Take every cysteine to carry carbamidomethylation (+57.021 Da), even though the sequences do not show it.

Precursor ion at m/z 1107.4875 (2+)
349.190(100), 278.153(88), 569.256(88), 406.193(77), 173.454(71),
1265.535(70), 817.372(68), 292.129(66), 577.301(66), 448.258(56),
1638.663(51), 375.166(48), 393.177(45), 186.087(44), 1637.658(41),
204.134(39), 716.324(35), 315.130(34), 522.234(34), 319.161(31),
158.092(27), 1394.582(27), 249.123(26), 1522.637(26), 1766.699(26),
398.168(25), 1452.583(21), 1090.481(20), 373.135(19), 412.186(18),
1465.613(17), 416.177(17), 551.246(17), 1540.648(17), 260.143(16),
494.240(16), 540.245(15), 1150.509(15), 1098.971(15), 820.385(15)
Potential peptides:
  NAETASGERYADEAGN[Deamidated]EVAMK - 0.99
Monoisotopic mass: 2212.9543 Da | Precursor error: +2.8 ppm | Intensity explained: 52% | Observed mass: 2212.960 Da
Ions assigned: 158.092: a_2; 186.087: b_2; 260.143: y_2-H2O; 278.153: y_2; 315.130: b_3; 349.190: y_3; 373.135: int DEAG; 398.168: b_4-H2O; 416.177: b_4; 448.258: y_4; 540.245: b_10^2+; 577.301: y_5; 820.385: y_8; 1098.971: prec-NH3^2+; 1150.509: b_11; 1265.535: b_12; 1394.582: b_13; 1465.613: b_14; 1522.637: b_15; 1637.658: b_16; 1638.663: b_16 isotope; 1766.699: b_17

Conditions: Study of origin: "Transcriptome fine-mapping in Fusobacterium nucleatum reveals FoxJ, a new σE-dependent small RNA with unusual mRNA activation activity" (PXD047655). In terms of species, the sample is from Fusobacterium nucleatum subsp. nucleatum ATCC 23726. Recorded for this sample: strain: ATCC 23726; material: cells; genome: NZ_CP028109.1. Protease used: trypsin. Fragmentation was carried out by HCD, with Orbitrap Fusion as the instrument.